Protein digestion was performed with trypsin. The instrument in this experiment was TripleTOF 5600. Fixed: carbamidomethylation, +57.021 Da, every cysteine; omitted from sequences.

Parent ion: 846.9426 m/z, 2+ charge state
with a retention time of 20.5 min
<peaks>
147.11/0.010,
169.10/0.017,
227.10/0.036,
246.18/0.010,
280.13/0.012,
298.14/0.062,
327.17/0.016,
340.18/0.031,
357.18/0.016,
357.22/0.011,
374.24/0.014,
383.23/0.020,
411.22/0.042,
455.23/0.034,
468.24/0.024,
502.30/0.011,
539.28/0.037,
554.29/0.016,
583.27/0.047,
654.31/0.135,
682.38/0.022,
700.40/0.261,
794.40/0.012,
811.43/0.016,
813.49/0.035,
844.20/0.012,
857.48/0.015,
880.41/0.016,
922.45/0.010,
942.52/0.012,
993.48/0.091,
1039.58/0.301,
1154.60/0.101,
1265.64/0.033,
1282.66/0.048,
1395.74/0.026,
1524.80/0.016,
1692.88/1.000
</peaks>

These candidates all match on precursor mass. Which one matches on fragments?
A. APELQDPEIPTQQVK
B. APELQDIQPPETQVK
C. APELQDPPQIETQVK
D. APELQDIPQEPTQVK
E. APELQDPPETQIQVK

The answer is APELQDPEIPTQQVK, option A. Matched b and y ions by option: 20 for A, 14 for B, 15 for C, 14 for D and 15 for E.

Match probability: 0.99
Annotation:
147.11 → y1
246.18 → y2
374.24 → y3
502.30 → y4
700.40 → y6
813.49 → y7
942.52 → y8
1039.58 → y9
1154.60 → y10
1282.66 → y11
1395.74 → y12
1524.80 → y13
811.43 → y14^2
169.10 → b2
298.14 → b3
411.22 → b4
539.28 → b5
654.31 → b6
880.41 → b8
993.48 → b9
357.22 → y3-NH3
682.38 → y6-H2O
1265.64 → y11-NH3
280.13 → b3-H2O
383.23 → a4
1692.88 → p
227.10 → int. PE
327.17 → int. PTQ
340.18 → int. PEL
357.18 → int. LQD
455.23 → int. PTQQ
468.24 → int. PELQ
554.29 → int. PTQQV